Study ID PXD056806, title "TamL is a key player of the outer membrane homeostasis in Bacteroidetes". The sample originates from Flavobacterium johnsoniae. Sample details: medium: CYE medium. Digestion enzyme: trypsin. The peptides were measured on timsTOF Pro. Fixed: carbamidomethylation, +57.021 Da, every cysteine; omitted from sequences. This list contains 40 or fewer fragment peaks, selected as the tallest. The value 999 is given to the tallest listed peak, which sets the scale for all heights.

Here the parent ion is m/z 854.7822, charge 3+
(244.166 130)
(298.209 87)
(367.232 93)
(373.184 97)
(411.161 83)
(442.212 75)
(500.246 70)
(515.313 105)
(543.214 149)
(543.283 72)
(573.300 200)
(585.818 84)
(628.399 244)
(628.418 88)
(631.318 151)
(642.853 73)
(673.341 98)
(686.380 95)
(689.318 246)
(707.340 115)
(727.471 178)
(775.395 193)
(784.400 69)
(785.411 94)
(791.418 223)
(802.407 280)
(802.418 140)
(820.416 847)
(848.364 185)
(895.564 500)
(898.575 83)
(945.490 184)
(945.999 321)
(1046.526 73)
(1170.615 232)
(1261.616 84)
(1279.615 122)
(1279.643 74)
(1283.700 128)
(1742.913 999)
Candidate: LSSGGSALFPQFSICDPAVIASLPK (confidence 0.90)
Molecular formula: C116H184N28O35S
Monoisotopic mass: 2561.3200 Da
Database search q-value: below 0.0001
Source protein: NADP-dependent alcohol dehydrogenase (SAMN05444388_10952, A0A1M5RZC6)
Position in protein: 159-183
Taxon: Flavobacterium johnsoniae
Neutral mass: 2561.325 Da
Residues the ladder does not order: L1-L8, P10-S13, C15-D16, P17-A18, A21-L23, P24-K25
Interpreted peaks: y2+ (244.166); internal-FPQ (373.184); y5+ (515.313); internal-PQFSI (573.300); y11++ (585.818); y6+ (628.399); b8+ (673.341); y7+ (727.471); b9-H2O+ (802.407); b9+ (820.416); y9+ (895.564); y17++ (945.490); y17++ isotope (945.999); y11+ (1170.615); b13-H2O+ (1261.616); b13+ (1279.643); y12+ (1283.700); y16+ (1742.913)